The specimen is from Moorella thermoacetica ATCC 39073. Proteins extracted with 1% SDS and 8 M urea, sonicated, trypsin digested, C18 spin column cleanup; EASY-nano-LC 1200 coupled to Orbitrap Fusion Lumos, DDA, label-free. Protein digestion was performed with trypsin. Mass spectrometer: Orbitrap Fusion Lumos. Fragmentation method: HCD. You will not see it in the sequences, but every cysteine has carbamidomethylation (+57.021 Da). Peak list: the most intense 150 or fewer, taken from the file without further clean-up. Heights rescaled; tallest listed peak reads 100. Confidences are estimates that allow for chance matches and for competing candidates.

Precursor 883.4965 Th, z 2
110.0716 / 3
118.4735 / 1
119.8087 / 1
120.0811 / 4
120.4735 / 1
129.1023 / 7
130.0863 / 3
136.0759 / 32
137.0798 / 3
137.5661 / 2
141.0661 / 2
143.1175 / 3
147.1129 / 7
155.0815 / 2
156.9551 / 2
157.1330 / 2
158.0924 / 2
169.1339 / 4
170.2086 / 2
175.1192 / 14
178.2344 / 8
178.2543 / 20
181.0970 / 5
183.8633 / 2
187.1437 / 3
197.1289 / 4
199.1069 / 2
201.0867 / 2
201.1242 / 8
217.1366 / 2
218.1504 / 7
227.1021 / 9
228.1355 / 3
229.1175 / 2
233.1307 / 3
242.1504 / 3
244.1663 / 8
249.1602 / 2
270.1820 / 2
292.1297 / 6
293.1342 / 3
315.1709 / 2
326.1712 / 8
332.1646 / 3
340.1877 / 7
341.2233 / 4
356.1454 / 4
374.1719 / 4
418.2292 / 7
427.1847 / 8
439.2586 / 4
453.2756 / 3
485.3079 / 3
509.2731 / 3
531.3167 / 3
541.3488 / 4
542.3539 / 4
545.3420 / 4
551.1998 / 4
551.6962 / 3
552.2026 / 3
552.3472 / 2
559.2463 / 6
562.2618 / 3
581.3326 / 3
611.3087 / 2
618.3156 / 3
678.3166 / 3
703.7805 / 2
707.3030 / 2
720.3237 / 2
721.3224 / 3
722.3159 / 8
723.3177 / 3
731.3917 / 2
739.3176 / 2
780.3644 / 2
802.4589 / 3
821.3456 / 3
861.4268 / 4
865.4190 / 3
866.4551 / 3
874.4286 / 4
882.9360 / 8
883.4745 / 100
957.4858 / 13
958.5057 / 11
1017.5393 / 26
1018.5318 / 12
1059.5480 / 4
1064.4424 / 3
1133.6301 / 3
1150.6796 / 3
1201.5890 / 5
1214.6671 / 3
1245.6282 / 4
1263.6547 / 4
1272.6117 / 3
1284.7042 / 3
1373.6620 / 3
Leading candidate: VPELIQQGVIAGGM[Oxidation]IPK
Match confidence: 90%
Modifications: oxidation on M14 | Theoretical neutral mass: 1764.9808 Da | Matched intensity: 10% | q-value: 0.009 | Precursor neutral mass: 1764.978 Da | Order taken from the database: V1-P2, Q6-V9, I10-I15
Peak assignments: y1 147.1129; y2 244.1663; y8 802.4589; y12 1214.6671; b2 197.1289; b3 326.1712; b4 439.2586; b5 552.3472; y1-H2O 129.1023; y1-NH3 130.0863; a2 169.1339